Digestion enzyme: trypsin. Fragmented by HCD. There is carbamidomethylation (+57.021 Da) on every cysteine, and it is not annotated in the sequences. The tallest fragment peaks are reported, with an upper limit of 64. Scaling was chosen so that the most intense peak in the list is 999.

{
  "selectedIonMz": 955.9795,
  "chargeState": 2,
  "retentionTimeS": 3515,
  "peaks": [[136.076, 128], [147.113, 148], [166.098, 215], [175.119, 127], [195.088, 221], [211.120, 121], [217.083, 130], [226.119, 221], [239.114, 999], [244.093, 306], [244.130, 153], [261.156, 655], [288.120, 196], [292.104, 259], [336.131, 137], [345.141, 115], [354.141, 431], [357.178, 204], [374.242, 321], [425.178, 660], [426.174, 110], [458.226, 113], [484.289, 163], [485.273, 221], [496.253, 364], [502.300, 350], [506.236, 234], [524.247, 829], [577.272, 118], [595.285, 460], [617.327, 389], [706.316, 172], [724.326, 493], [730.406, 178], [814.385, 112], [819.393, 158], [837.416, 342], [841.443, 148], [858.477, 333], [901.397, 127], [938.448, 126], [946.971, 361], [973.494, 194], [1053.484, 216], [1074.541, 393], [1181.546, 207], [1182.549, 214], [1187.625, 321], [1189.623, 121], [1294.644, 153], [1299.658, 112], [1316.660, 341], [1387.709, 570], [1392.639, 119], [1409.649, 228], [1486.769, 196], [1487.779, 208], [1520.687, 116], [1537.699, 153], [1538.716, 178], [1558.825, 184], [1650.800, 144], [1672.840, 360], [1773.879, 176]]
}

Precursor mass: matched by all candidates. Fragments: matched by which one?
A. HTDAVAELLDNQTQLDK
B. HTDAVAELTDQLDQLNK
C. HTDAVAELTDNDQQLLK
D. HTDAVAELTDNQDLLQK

Option B: HTDAVAELTDQLDQLNK.

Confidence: 0.99
Identified fragments:
y1+: 147.113
y2+: 261.156
y3+: 374.242
y4+: 502.300
y5+: 617.327
y6+: 730.406
y7+: 858.477
y8+: 973.494
y9+: 1074.541
y10+: 1187.625
y11+: 1316.660
y12+: 1387.709
y13+: 1486.769
y15+: 1672.840
y16+: 1773.879
b2+: 239.114
b3+: 354.141
b4+: 425.178
b5+: 524.247
b6+: 595.285
b7+: 724.326
b8+: 837.416
b9+: 938.448
b10+: 1053.484
b11+: 1181.546
b12+: 1294.644
b13+: 1409.649
b14+: 1537.699
b15+: 1650.800
y2-NH3+: 244.130
y4-H2O+: 484.289
y4-NH3+: 485.273
y7-NH3+: 841.443
y11-NH3+: 1299.658
b3-H2O+: 336.131
b5-H2O+: 506.236
b6-H2O+: 577.272
b7-H2O+: 706.316
b8-H2O+: 819.393
b13-NH3+: 1392.639
b14-NH3+: 1520.687
a2+: 211.120
a5+: 496.253
p-H2O++: 946.971
int. TD: 217.083
int. DQ: 244.093
int. TDA: 288.120
int. TDQ: 345.141
int. DQL: 357.178
int. LTDQ: 458.226
b11+ isotope: 1182.549
y13+ isotope: 1487.779